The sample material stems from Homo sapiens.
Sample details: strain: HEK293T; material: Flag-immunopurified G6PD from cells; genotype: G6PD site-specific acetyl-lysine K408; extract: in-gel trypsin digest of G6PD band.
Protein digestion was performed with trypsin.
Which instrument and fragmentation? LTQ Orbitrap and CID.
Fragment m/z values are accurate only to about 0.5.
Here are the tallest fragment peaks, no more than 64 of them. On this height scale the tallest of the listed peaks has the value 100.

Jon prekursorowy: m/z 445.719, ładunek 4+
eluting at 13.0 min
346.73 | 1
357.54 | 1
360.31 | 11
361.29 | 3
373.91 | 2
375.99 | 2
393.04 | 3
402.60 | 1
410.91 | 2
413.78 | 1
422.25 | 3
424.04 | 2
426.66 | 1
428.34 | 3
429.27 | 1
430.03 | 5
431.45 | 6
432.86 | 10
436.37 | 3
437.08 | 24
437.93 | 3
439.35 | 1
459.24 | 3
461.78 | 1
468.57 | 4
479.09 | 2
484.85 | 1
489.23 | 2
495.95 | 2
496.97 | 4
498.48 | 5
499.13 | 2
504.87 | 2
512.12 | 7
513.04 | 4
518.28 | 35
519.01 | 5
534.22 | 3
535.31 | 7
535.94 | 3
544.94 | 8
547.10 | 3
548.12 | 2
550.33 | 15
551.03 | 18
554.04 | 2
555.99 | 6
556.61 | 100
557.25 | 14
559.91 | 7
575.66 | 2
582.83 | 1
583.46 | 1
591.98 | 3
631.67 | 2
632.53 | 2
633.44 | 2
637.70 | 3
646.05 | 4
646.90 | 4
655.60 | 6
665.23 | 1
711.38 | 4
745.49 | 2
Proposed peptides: {"LN[+0.9840]SHM[+15.9949]NALHLGSQANR": 0.45, "LNSHM[+15.9949]N[+0.9840]ALHLGSQANR": 0.35, "another sequence or form": 0.20}
Neutral mass: 1778.847 Da
Ions assigned under the best match:
346.73 | 1 <?>
357.54 | 1 <?>
360.31 | 11 <y_3>
361.29 | 3 <y_3+i>
373.91 | 2 <?>
375.99 | 2 <?>
393.04 | 3 <?>
402.60 | 1 <?>
410.91 | 2 <?>
413.78 | 1 <?>
422.25 | 3 <?>
424.04 | 2 <?>
426.66 | 1 <?>
428.34 | 3 <?>
429.27 | 1 <?>
430.03 | 5 <?>
431.45 | 6 <?>
432.86 | 10 <y_8-H2O(2+)>
436.37 | 3 <?>
437.08 | 24 <?>
437.93 | 3 <?>
439.35 | 1 <?>
459.24 | 3 <?>
461.78 | 1 <?>
468.57 | 4 <?>
479.09 | 2 <?>
484.85 | 1 <?>
489.23 | 2 <?>
495.95 | 2 <?>
496.97 | 4 <?>
498.48 | 5 <?>
499.13 | 2 <?>
504.87 | 2 <?>
512.12 | 7 <?>
513.04 | 4 <?>
518.28 | 35 <b_9(2+)>
519.01 | 5 <?>
534.22 | 3 <?>
535.31 | 7 <?>
535.94 | 3 <?>
544.94 | 8 <?>
547.10 | 3 <?>
548.12 | 2 <?>
550.33 | 15 <?>
551.03 | 18 <?>
554.04 | 2 <?>
555.99 | 6 <?>
556.61 | 100 <y_15(3+)>
557.25 | 14 <y_5-H2O>
559.91 | 7 <?>
575.66 | 2 <?>
582.83 | 1 <?>
583.46 | 1 <?>
591.98 | 3 <?>
631.67 | 2 <?>
632.53 | 2 <?>
633.44 | 2 <?>
637.70 | 3 <?>
646.05 | 4 <?>
646.90 | 4 <?>
655.60 | 6 <?>
665.23 | 1 <?>
711.38 | 4 <?>
745.49 | 2 <y_7>